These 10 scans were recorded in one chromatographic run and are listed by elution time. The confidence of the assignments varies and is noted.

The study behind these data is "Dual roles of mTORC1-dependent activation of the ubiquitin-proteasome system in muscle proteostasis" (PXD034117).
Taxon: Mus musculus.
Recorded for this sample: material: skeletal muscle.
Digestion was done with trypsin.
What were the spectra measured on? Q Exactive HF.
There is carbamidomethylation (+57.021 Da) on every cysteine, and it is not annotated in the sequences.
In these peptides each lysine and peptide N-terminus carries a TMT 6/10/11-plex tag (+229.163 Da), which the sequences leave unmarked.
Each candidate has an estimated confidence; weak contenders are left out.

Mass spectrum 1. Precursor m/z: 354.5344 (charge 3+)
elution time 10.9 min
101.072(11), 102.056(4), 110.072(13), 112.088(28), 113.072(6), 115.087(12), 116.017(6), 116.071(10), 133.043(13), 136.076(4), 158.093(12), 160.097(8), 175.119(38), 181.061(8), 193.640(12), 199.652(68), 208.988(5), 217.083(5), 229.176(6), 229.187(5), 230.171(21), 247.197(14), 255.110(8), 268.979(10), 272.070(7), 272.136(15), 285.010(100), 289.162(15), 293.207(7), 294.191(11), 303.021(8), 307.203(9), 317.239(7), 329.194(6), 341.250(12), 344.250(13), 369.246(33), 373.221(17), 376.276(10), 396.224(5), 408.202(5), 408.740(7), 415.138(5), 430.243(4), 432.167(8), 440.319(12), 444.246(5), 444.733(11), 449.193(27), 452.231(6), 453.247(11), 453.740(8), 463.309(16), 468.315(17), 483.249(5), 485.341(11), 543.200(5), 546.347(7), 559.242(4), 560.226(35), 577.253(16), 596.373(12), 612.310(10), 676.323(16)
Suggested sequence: unknown

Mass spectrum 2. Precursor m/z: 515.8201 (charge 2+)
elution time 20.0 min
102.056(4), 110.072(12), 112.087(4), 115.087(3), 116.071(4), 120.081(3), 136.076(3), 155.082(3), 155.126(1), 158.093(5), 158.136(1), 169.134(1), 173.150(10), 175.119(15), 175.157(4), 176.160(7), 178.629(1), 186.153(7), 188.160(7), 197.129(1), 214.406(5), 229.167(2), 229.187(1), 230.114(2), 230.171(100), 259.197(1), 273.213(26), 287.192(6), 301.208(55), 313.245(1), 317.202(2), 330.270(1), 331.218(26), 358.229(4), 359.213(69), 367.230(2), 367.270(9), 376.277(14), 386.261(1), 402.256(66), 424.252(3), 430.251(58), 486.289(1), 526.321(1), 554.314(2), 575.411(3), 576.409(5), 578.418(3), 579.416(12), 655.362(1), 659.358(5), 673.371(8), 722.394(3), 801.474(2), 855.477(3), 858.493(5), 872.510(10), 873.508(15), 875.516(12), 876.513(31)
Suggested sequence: ATGLQRR
Chance of being right: 0.20
Lower-ranked matches: GARGGARR with an M+1 precursor (0.15)
More than one sequence is compatible with the scan.
Identified fragments for the first candidate: R-NH3 immonium at 112.087 | y1-NH3 at 158.093 | y1 at 175.119 | intact tag at 230.171 | a1 at 273.213 | b1 at 301.208 | y2 at 331.218 | b2 at 402.256

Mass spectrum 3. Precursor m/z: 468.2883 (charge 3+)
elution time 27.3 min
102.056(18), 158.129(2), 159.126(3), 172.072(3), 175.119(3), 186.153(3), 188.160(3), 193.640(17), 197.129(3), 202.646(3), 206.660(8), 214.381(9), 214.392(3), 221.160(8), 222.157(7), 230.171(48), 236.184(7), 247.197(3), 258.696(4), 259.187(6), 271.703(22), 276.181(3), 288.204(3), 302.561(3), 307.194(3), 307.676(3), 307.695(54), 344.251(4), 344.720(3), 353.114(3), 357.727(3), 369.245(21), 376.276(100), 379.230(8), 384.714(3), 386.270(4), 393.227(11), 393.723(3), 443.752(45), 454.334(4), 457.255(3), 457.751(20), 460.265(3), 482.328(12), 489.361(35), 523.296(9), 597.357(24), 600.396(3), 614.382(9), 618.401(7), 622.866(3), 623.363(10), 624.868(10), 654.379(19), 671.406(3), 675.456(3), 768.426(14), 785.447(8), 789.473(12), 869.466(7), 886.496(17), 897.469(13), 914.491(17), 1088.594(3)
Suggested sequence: no confident match

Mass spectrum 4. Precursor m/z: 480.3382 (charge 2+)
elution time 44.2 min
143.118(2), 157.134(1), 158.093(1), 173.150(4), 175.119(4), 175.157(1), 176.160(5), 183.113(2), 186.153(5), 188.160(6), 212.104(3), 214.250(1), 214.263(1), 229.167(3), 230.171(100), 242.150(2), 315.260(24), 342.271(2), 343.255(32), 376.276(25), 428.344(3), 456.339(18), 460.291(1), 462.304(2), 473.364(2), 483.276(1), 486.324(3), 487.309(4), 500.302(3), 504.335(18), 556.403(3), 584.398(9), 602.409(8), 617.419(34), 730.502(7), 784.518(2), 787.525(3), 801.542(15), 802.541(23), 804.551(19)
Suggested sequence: unassigned

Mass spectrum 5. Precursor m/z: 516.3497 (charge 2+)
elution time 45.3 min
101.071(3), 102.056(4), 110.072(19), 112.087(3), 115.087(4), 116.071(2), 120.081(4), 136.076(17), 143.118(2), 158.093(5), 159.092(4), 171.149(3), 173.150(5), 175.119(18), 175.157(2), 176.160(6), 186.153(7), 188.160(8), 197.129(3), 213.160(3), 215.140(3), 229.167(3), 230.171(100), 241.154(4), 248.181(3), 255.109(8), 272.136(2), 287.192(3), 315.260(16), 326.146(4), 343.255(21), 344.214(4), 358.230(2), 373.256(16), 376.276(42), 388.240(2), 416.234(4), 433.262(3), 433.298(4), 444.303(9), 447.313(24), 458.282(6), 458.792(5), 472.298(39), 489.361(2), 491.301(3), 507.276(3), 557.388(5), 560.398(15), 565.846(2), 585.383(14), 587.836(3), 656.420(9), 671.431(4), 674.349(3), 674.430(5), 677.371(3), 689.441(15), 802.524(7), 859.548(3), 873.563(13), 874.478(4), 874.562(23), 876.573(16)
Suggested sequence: no reliable match

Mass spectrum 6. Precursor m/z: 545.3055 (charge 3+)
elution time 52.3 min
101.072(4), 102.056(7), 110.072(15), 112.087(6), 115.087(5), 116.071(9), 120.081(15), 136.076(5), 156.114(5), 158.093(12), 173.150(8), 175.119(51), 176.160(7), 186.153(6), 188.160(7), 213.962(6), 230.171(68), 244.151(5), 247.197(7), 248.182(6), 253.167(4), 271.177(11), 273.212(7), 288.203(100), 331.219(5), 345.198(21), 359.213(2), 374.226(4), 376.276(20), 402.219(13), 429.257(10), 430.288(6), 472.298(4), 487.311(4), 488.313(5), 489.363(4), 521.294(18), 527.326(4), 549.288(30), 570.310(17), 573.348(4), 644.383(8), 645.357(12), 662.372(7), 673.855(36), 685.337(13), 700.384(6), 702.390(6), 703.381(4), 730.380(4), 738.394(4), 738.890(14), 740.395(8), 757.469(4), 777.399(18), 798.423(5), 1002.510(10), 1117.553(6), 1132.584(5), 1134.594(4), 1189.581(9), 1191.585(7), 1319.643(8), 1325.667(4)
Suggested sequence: no reliable match

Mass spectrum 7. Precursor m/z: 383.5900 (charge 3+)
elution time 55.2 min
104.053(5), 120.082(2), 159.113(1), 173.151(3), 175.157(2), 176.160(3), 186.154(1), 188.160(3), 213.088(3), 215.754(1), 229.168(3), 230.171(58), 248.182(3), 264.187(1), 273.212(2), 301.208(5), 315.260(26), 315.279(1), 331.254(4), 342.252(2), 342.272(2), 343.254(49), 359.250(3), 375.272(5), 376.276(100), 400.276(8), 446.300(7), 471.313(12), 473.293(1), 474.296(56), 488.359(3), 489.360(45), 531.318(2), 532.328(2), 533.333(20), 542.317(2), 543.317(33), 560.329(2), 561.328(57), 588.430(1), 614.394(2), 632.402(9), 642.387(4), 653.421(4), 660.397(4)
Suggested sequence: none found

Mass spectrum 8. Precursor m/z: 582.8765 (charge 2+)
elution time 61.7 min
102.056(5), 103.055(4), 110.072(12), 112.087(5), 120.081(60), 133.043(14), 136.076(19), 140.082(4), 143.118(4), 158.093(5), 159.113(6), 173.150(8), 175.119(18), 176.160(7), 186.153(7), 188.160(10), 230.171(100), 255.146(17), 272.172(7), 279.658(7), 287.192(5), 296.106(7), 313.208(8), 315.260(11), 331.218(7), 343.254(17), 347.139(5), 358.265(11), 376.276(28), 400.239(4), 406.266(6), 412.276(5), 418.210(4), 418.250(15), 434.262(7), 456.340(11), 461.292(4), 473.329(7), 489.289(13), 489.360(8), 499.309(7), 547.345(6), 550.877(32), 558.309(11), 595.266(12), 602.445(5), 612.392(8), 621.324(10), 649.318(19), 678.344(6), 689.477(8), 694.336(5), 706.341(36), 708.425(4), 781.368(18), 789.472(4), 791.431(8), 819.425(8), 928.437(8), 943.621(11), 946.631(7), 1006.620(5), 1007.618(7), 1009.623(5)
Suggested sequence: no reliable match

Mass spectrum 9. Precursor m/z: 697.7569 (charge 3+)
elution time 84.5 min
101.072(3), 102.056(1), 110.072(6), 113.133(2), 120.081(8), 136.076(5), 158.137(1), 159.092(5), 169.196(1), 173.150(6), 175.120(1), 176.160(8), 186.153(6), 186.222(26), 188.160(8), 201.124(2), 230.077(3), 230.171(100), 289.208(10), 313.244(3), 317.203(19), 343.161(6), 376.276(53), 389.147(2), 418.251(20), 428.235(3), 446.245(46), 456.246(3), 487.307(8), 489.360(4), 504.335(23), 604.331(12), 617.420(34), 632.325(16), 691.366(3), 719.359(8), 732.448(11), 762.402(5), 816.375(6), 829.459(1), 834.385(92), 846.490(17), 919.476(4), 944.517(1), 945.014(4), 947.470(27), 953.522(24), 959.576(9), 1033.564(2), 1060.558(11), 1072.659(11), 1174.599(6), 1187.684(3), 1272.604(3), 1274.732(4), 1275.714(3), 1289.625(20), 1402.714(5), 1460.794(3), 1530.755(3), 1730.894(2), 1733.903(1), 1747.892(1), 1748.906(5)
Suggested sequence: not identified

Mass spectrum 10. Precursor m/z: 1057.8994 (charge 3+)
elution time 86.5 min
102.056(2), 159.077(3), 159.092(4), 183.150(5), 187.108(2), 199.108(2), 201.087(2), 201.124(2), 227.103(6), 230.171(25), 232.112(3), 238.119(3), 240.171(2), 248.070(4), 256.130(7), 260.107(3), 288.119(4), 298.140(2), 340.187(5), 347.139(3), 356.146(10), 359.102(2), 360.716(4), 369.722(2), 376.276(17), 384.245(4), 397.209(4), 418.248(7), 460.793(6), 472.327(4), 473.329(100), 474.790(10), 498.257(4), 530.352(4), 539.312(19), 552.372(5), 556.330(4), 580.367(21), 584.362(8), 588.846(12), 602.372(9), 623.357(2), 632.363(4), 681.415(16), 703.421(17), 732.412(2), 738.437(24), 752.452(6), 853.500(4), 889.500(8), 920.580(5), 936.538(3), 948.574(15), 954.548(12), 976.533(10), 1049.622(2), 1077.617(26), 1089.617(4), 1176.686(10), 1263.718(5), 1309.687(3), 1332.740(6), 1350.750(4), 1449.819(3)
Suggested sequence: unassigned